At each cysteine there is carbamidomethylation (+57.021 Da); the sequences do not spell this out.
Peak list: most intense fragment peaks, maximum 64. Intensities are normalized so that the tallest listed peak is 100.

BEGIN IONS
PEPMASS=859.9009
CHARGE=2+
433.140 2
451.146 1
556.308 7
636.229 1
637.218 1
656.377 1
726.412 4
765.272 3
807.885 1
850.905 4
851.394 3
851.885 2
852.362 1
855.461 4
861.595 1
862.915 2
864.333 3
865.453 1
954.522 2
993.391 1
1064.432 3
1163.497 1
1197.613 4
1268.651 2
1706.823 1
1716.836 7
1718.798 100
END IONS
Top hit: M(+15.99)DSTANEVEAVK(+86.04)VHS, probable
Chemical formula: C70H115N19O29S | Calculated mass: 1717.7829 Da | Mass error: +2.5 ppm | Share of listed intensity explained: 88% | Cleavages seen: 8 of 14 | Taxon: Mus musculus | Measured neutral mass: 1717.787 Da | Peptide ends: one end was not made by the enzyme
Annotated peaks:
  433.140 b4-H2O
  451.146 b4
  556.308 y4
  636.229 b6
  726.412 y6
  765.272 b7
  850.905 parent-H2O(2+)
  851.394 parent-NH3(2+)
  855.461 y7
  864.333 b8
  954.522 y8
  993.391 b9
  1064.432 b10
  1163.497 b11
  1197.613 y10
  1268.651 y11
  1718.798 parent

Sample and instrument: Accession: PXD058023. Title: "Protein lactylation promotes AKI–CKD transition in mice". Source organism: Mus musculus. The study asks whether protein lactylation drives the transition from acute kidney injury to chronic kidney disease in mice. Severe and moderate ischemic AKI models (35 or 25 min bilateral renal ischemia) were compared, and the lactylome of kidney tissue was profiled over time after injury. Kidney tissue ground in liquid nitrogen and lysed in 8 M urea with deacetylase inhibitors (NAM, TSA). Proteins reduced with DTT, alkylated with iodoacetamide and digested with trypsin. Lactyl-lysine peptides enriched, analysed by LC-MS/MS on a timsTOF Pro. Conditions of this sample: material: kidney. The peptides come from proteins digested with trypsin. Instrument = timsTOF Pro. Fragment m/z values are singly charged equivalents where a charge could be assigned, and as recorded otherwise.